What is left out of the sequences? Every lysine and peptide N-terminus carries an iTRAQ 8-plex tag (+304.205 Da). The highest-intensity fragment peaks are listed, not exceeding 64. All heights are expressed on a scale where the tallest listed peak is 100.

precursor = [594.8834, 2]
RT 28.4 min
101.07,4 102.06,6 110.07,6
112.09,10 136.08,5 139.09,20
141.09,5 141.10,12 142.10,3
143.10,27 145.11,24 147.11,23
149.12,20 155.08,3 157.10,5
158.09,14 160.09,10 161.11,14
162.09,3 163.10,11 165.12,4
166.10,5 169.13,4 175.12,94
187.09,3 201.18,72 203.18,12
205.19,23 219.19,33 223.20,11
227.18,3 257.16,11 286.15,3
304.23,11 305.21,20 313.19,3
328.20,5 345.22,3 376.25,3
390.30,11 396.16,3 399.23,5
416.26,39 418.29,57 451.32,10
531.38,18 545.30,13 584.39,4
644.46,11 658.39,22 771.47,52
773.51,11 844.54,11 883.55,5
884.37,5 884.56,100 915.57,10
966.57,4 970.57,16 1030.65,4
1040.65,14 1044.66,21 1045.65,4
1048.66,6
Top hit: LLLEAAVR
Estimated probability: 99%
Modified residues: only the fixed ones
Molecular formula: C47[13C]7H97N14[15N]O14
Calculated mass: 1187.7545 Da
Precursor mass error: -1.9 ppm
Organism: Acanthochromis polyacanthus
Neutral mass: 1187.752 Da
Peaks accounted for:
102.06,Imm-E
112.09,Imm-R-NH3
158.09,y1-NH3
175.12,y1
257.16,y2-NH3
305.21,intact tag
328.20,y3-NH3
345.22,y3
390.30,a1
399.23,y4-NH3
416.26,y4
418.29,b1
531.38,b2
545.30,y5
644.46,b3
658.39,y6
771.47,y7
773.51,b4
844.54,b5
915.57,b6

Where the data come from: Sample species: Acanthochromis polyacanthus. Recorded for this sample: material: whole brain; time: juvenile, 5 weeks old; extract: protein, tryptic peptides, SCX fractionated; mixed channels: control and elevated CO2 (short-term, long-term, inter-generational) for sensitive and tolerant parental phenotypes. Protease used: trypsin. Recorded on Q Exactive HF.